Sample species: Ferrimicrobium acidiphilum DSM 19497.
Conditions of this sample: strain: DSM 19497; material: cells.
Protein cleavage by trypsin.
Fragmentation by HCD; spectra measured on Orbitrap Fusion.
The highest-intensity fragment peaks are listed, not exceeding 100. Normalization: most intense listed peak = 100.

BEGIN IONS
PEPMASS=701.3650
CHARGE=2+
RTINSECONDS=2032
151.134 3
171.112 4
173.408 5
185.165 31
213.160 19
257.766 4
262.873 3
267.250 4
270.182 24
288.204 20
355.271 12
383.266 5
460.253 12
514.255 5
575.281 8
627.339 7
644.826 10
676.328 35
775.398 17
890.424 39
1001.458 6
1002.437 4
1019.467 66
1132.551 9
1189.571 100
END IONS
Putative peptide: IVGLEDVTDGDIR (prob. 99%)
Mass error: +0.5 ppm
Share of listed intensity explained: 95%
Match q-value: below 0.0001
Termini: one end was not made by the enzyme
What each peak is: 171.112 GL internal, 185.165 a2, 213.160 b2, 270.182 b3, 288.204 y2, 355.271 a4, 383.266 b4, 460.253 y4, 575.281 y5, 627.339 b6, 644.826 y12(2+), 676.328 y6, 775.398 y7, 890.424 y8, 1001.458 y9-H2O, 1002.437 y9-NH3, 1019.467 y9, 1132.551 y10, 1189.571 y11